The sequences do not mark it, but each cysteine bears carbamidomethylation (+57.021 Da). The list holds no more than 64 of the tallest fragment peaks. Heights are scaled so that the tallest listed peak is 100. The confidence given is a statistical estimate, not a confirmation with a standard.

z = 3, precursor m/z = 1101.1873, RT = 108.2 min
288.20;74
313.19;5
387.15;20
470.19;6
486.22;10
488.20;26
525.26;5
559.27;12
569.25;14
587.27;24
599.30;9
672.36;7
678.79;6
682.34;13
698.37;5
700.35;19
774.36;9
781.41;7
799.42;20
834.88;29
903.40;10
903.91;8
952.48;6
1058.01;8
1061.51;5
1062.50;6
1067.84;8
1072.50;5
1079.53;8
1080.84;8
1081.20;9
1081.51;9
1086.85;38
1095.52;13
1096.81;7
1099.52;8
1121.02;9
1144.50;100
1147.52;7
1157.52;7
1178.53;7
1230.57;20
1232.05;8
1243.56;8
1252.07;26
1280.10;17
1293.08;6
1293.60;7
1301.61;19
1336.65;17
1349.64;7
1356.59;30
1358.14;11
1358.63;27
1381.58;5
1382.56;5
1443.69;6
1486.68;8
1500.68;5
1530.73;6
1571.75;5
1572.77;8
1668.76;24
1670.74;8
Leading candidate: TPSSDVLVFDYTK[Carbamyl]HPSKPDPSGECNPDLR
How sure: 90%
Other possibilities: none found
PTMs: carbamylation on K13
Formula: C142H217N39O50S
Precursor error: +1.3 ppm
Explained intensity: 70%
Bonds covered: 12 of 28
Taxon: Homo sapiens
Neutral mass: 3300.540 Da
Residues the ladder does not order: T1-D5, Y11-H14, P15-K17, P18-D19, P20-G22, C24-D27, L28-R29
Peak labels: y2 at 288.20, y6 at 774.36, y7 at 903.40, y10 at 1144.50, y12 at 1356.59, y12(2+) at 678.79, y15 at 1668.76, y15(2+) at 834.88, y19(2+) at 1121.02, y20(2+) at 1178.53, y21(2+) at 1252.07, y22(2+) at 1301.61, y23(2+) at 1358.14, b5 at 488.20, b6 at 587.27, b7 at 700.35, b8 at 799.42, b10 at 1061.51, b19(2+) at 1079.53, y21-17(2+) at 1243.56, y22-17(2+) at 1293.08, y23-17(2+) at 1349.64, b5-18 at 470.19, b6-18 at 569.25, b7-18 at 682.34, b8-18 at 781.41, a6 at 559.27, a7 at 672.36, parent-17(3+) at 1095.52, int PSK at 313.19, int PSSD at 387.15, int PSSDV at 486.22, int PSKPD at 525.26, int PSSDVL at 599.30, y23(2+) iso1 at 1358.63

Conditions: Organism of origin: Homo sapiens. Conditions of this sample: strain: LoVo. Digestion was done with trypsin. Peptide fragmentation: HCD.